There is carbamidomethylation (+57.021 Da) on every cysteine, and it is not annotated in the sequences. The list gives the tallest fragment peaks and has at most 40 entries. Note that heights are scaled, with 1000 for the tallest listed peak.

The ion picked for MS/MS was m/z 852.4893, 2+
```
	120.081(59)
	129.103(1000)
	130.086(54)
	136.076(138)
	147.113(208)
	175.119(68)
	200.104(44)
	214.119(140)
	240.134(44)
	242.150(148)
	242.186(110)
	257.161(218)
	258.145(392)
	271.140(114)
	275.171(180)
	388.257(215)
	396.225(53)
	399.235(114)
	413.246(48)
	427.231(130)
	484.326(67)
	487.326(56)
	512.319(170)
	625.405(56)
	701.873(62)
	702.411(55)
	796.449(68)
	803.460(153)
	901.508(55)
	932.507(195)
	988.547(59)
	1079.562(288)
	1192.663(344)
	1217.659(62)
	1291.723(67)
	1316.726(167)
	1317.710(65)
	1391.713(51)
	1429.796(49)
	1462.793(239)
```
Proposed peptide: IKGNVLFETGSAVIQK 0.99
Modified residues: none | Precursor mass error: +1.3 ppm | Matched intensity: 87% | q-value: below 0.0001 | From protein: OmpA domain protein (MXAN_2090, Q1DAK4) | Location: 495-510 | Species: Myxococcus xanthus | Stretches of unproven order: I1-K2, G3-N4, G10-A12
Fragment matches:
- 120.081: imm(F)
- 129.103: y1-H2O
- 130.086: y1-NH3
- 147.113: y1
- 214.119: internal-NV
- 242.150: internal-IQ
- 242.186: b2
- 257.161: y2-H2O
- 258.145: y2-NH3
- 271.140: internal-GNV
- 275.171: y2
- 388.257: y3
- 396.225: b4-NH3
- 399.235: internal-KGNV
- 413.246: b4
- 484.326: a5
- 487.326: y4
- 512.319: b5
- 625.405: b6
- 702.411: y7
- 803.460: y8
- 901.508: b8
- 932.507: y9
- 1079.562: y10
- 1192.663: y11
- 1217.659: b12
- 1291.723: y12
- 1316.726: b13
- 1429.796: b14
- 1462.793: y14

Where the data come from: Sample source (organism): Myxococcus xanthus DK 1622. Proteins were subjected to digestion with trypsin. Note that the instrument was Q Exactive.